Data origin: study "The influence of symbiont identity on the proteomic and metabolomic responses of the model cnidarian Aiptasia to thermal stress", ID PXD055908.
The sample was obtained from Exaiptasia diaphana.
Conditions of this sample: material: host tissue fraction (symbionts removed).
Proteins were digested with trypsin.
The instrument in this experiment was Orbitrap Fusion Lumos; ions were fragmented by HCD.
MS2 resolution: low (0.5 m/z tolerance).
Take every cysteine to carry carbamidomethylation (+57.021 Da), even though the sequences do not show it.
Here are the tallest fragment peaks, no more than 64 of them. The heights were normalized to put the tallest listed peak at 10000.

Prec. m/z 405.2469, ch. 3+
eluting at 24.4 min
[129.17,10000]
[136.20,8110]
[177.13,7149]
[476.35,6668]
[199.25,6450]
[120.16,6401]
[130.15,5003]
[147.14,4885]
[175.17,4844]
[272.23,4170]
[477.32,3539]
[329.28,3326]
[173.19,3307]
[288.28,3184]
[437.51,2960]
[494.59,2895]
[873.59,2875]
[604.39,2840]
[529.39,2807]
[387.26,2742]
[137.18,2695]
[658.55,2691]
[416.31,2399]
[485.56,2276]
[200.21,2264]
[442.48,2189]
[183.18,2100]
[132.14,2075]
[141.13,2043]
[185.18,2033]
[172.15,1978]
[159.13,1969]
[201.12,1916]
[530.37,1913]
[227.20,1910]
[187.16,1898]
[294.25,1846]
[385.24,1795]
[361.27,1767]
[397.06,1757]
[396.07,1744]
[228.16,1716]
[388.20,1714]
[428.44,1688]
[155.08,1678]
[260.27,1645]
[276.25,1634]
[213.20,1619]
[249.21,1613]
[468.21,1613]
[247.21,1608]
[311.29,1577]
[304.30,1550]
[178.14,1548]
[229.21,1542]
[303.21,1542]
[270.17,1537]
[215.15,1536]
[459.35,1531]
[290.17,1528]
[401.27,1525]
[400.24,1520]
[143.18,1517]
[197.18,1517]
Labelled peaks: 147.14 [y(1) +K], 303.21 [y(2) +R], 416.31 [y(3) +L], 529.39 [y(4) +L], 658.55 [y(5) +E], 873.59 [y(8) +GGT], 437.51 [y(8)++], 494.59 [y(9)++ +N], 227.20 [b(2) +II], 129.17 [y(1)-H2O], 199.25 [a(2)]
Plausible peptides: {"IINGGTELLRK": 0.99}
Precursor error: -0.1 ppm; Cleavages seen: 7 of 10; Protein: Serine/threonine-protein phosphatase (A0A913YGW6); Species: Exaiptasia diaphana; Observed mass: 1212.719 Da; Residues the ladder does not order: G4-T6